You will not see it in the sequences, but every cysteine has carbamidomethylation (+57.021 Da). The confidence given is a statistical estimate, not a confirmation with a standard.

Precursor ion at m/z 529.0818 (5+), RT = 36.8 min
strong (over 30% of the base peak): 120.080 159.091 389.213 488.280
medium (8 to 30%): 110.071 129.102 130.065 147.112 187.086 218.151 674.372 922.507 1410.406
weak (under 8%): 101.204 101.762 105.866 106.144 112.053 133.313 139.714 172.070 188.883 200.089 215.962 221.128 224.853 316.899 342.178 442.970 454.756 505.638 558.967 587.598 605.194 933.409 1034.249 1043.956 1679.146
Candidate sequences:
* GAKPERGRFLHFHSVTFWVGNAK, 0.60
Observed mass: 2640.373 Da
Peak labels:
m/z 110.07: H immonium
m/z 120.08: b3-H2O++
m/z 129.10: y1-H2O
m/z 147.11: y1
m/z 159.09: W immonium
m/z 172.07: GN internal
m/z 218.15: y2
m/z 342.18: VGNA internal
m/z 389.21: y4
m/z 488.28: y5

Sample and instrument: Species of origin: Homo sapiens. Peptides were produced with trypsin as the protease. MS/MS fragmentation: HCD.